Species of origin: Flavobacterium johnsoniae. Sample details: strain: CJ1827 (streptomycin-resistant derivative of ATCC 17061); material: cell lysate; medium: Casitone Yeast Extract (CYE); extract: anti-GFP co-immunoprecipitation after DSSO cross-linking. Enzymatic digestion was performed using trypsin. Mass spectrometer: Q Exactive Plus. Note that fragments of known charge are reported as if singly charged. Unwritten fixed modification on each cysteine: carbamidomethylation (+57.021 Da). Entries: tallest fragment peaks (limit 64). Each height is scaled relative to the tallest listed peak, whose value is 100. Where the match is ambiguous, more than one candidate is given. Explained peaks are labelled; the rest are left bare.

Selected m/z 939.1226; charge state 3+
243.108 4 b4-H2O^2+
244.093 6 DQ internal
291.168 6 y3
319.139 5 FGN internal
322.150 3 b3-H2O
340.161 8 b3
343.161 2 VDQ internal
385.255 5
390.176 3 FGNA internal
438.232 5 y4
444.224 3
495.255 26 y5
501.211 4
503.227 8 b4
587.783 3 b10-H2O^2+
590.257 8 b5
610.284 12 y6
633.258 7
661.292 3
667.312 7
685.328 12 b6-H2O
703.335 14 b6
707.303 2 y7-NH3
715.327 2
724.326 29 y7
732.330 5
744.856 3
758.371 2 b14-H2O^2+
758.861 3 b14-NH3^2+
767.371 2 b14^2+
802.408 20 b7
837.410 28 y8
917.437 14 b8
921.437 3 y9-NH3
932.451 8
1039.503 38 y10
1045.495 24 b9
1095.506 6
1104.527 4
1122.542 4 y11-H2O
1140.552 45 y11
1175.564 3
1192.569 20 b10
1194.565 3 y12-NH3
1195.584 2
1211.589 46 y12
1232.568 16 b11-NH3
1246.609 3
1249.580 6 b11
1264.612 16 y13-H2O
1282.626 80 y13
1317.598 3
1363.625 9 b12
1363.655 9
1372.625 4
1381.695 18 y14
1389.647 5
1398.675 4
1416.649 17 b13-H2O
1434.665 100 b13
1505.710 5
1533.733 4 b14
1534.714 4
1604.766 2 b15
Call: TTHYSIVDQFGNAVAATTTINDGFGSK (confidence 0.99)
Modified residues: none
Theoretical neutral mass: 2814.3461 Da
Precursor mass error: -0.0 ppm
Matched intensity: 87%
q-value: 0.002
Neutral mass: 2814.346 Da
Order not shown by the fragments: T1-H3, G25-K27